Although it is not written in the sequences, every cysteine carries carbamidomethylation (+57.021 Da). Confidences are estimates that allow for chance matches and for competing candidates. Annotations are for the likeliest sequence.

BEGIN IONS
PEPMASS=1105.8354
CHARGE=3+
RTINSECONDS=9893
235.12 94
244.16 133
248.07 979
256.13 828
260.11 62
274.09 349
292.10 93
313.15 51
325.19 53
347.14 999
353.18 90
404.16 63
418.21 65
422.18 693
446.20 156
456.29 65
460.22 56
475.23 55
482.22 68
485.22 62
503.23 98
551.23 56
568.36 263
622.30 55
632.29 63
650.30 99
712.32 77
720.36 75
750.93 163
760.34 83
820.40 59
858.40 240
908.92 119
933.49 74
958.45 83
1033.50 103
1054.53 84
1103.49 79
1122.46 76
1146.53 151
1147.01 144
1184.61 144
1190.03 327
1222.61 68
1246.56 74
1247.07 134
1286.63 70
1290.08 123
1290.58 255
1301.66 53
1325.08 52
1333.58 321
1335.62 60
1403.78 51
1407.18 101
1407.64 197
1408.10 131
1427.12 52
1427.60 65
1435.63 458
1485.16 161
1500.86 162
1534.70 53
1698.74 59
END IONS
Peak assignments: 422.18 -> y3 | 1122.46 -> y10 | 760.34 -> y14^2 | 858.40 -> y16^2 | 908.92 -> y17^2 | 958.45 -> y18^2 | 1146.53 -> y21^2 | 1190.03 -> y22^2 | 1246.56 -> y23^2 | 1290.08 -> y24^2 | 1333.58 -> y25^2 | 1435.63 -> y27^2 | 1485.16 -> y28^2 | 1534.70 -> y29^2 | 248.07 -> b2 | 347.14 -> b3 | 446.20 -> b4 | 503.23 -> b5 | 650.30 -> b6 | 260.11 -> y4-H2O^2 | 1698.74 -> y16-NH3 | 1325.08 -> y25-NH3^2 | 1427.12 -> y27-NH3^2 | 485.22 -> b5-H2O | 632.29 -> b6-H2O | 418.21 -> a4 | 475.23 -> a5 | 622.30 -> a6 | 256.13 -> int. PGT | 1247.07 -> y23^2 iso1 | 1290.58 -> y24^2 iso1
Top candidate: SCVVGFSSLSSCEVTPVGSPRPGTSGWDSCR, probability 99%
PTMs: only the fixed ones
Chemical formula: C137H215N41O49S3
Calculated mass: 3314.4754 Da
Precursor mass error: +2.7 ppm
Intensity explained: 67%
Bond coverage: 15 of 30
Protein match: Keratin, type II cytoskeletal 80 (KRT80, Q6KB66)

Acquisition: Material from Homo sapiens was analysed. The protease used was trypsin. Ion dissociation was performed by HCD.